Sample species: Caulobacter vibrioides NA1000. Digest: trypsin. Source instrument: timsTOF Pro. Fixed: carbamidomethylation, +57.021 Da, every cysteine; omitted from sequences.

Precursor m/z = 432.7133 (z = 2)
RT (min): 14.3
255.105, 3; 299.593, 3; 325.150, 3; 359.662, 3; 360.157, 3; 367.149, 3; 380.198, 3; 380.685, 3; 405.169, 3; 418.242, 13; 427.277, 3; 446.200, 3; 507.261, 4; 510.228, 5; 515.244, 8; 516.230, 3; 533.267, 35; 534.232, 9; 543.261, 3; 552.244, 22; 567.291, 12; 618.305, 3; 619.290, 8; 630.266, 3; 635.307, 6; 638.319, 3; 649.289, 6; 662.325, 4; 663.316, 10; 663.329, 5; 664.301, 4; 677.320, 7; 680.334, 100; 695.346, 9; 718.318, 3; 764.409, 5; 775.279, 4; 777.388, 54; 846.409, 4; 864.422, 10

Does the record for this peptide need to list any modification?
Negative.

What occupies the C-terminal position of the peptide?
The residue is lysine (K).

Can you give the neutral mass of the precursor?
863.412 Da, calculated as (m/z − 1.00728) × 2.

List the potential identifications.
SPFDRDK
Estimated probability: 99%

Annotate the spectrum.
359.662 [b6^2], 360.157 [PFD internal], 380.198 [y6-H2O^2], 380.685 [y6-NH3^2], 418.242 [y3], 533.267 [y4], 534.232 [FDRD internal], 662.325 [y5-H2O], 663.316 [y5-NH3], 680.334 [y5], 718.318 [b6], 777.388 [y6], 864.422 [precursor]

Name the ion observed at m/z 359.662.
At m/z 359.662: b6^2, corresponding to the first 6 residues (SPFDRD), charge 2+.

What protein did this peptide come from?
Transcriptional repressor NrdR (nrdR, B8H533), residues 59 to 65.

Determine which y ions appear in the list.
y3, y4, y5 and y6.

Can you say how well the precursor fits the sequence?
m/z (calc) = 432.7141; error = -1.9 ppm.